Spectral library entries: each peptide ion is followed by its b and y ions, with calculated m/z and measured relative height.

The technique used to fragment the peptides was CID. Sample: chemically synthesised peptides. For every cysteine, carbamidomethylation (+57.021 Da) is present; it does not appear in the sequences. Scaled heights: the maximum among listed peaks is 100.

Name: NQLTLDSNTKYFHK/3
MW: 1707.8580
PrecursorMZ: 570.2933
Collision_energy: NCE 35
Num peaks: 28
216.124 1 y3 2+
243.109 10 b2
284.172 1 y2
356.193 6 b3
412.227 1 y6 2+
431.240 1 y3
457.241 3 b4
469.248 2 y7 2+
512.764 8 y8 2+
570.278 1 y9 2+
570.325 1 b5
594.303 2 y4
626.820 9 y10 2+
639.820 1 b11 2+
677.344 27 y11 2+
685.352 2 b6
713.354 1 b12 2+
722.398 1 y5
733.886 100 y12 2+
772.384 1 b7
781.884 3 b13 2+
797.915 3 y13 2+
823.446 1 y6
886.427 1 b8
937.489 1 y7
987.474 1 b9
1024.521 1 y8
1139.548 1 y9

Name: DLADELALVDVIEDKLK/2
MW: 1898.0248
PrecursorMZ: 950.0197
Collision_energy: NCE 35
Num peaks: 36
300.155 3 b3
388.292 21 y3
415.182 4 b4
480.274 3 y8 2+
503.319 35 y4
544.225 14 b5
586.350 3 y10 2+
621.869 3 y11 2+
632.361 22 y5
657.309 19 b6
678.411 5 y12 2+
728.346 42 b7
742.932 12 y13 2+
745.445 33 y6
800.446 14 y14 2+
820.425 4 b15 2+
835.964 13 y15 2+
841.430 51 b8
844.514 50 y7
892.506 28 y16 2+
940.499 26 b9
959.541 59 y8
1055.526 13 b10
1058.609 100 y9
1154.594 25 b11
1171.693 86 y10
1242.730 86 y11
1267.678 12 b12
1355.814 24 y12
1396.721 7 b13
1484.857 6 y13
1511.748 2 b14
1599.884 4 y14
1639.843 4 b15
1670.921 1 y15
1752.927 9 b16

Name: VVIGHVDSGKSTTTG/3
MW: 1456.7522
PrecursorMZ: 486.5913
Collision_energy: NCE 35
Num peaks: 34
177.087 1 y2
199.144 13 b2
253.658 1 b5 2+
278.135 1 y3
297.658 1 y6 2+
303.192 1 b6 2+
312.228 1 b3
326.169 1 y7 2+
360.706 1 b7 2+
369.250 1 b4
369.685 1 y8 2+
379.182 1 y4
404.222 1 b8 2+
427.199 1 y9 2+
466.214 3 y5
476.733 1 y10 2+
506.309 1 b5
540.296 1 b11 2+
545.262 2 y11 2+
573.773 11 y12 2+
590.820 1 b12 2+
594.309 1 y6
605.377 1 b6
630.315 100 y13 2+
641.344 4 b13 2+
651.331 1 y7
679.849 12 y14 2+
691.867 6 b14 2+
720.404 1 b7
738.363 1 y8
807.436 1 b8
853.390 1 y9
864.457 1 b9
952.458 1 y10

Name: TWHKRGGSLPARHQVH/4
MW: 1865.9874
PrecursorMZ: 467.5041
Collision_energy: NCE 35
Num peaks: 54
156.077 12 y1
174.092 1 y4 3+
185.101 1 b4 3+
213.100 1 b3 2+
226.126 1 y5 3+
237.135 1 b5 3+
255.145 1 y2
256.142 1 b6 3+
275.149 1 b7 3+
277.148 1 b4 2+
282.156 1 y7 3+
288.134 7 b2
304.160 1 b8 3+
319.851 1 y8 3+
348.861 1 y9 3+
355.198 1 b5 2+
367.869 1 y10 3+
374.204 1 y6 2+
374.205 1 b10 3+
383.204 1 y3
383.709 1 b6 2+
397.884 1 b11 3+
412.220 1 b7 2+
422.730 3 y7 2+
425.193 4 b3
438.909 7 y12 3+
449.918 4 b12 3+
455.736 6 b8 2+
479.272 1 y8 2+
481.608 16 y13 3+
495.604 3 b13 3+
512.278 6 b9 2+
520.263 2 y4
527.294 100 y14 3+
538.290 36 b14 3+
553.288 2 b4
560.804 1 b10 2+
579.810 5 y11 2+
589.320 3 y15 3+
596.323 1 b11 2+
657.861 1 y12 2+
674.373 1 b12 2+
676.364 1 y5
709.389 1 b5
721.908 2 y13 2+
742.903 2 b13 2+
747.401 1 y6
766.411 1 b6
790.437 1 y14 2+
806.932 7 b14 2+
844.454 1 y7
910.464 1 b8
1023.548 1 b9
1191.638 1 b11

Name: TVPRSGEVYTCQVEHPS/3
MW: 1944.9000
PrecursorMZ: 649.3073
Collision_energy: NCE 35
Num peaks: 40
201.123 4 b2
203.103 4 y2
235.106 2 y4 2+
271.158 1 b5 2+
298.176 1 b3
340.162 11 y3
348.669 1 y6 2+
364.190 1 b7 2+
413.725 1 b8 2+
428.685 3 y7 2+
454.277 1 b4
469.204 10 y4
479.208 10 y8 2+
495.256 4 b9 2+
545.780 4 b10 2+
560.740 10 y9 2+
568.273 11 y5
598.331 1 b6
610.274 2 y10 2+
625.795 12 b11 2+
674.796 1 y11 2+
689.825 12 b12 2+
696.331 7 y6
727.373 3 b7
739.359 23 b13 2+
746.822 1 y13 2+
803.880 43 b14 2+
824.873 1 y14 2+
826.442 8 b8
856.362 17 y7
872.410 21 b15 2+
873.399 100 y15 2+
957.409 7 y8
989.505 5 b9
1090.553 2 b10
1120.473 2 y9
1219.541 1 y10
1250.583 1 b11
1378.642 1 b12
1477.710 1 b13

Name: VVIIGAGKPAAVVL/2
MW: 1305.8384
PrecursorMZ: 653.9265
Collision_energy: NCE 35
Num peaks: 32
199.144 2 b2
231.170 11 y2
312.228 5 b3
330.239 1 y3
401.276 1 y4
413.263 1 y9 2+
425.312 7 b4
453.792 1 b10 2+
472.313 1 y5
482.334 5 b5
489.311 9 b11 2+
498.316 1 y11 2+
538.845 68 b12 2+
553.371 13 b6
554.858 5 y12 2+
569.366 9 y6
588.379 100 b13 2+
604.392 1 y13 2+
610.392 4 b7
697.461 3 y7
738.487 10 b8
754.482 11 y8
825.519 4 y9
835.540 1 b9
882.541 13 y10
906.577 1 b10
977.614 13 b11
995.625 4 y11
1076.683 60 b12
1108.709 1 y12
1175.751 1 b13
1207.777 1 y13

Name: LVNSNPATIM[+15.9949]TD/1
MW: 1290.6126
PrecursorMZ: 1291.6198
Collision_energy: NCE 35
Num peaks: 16
382.128 1 y3
495.212 2 y4
528.278 5 b5
596.260 5 y5
625.330 1 b6
667.297 2 y6
696.367 12 b7
764.349 100 y7
797.415 15 b8
878.392 9 y8
910.499 70 b9
965.424 4 y9
1057.535 25 b10
1079.467 20 y10
1158.582 26 b11
1178.536 1 y11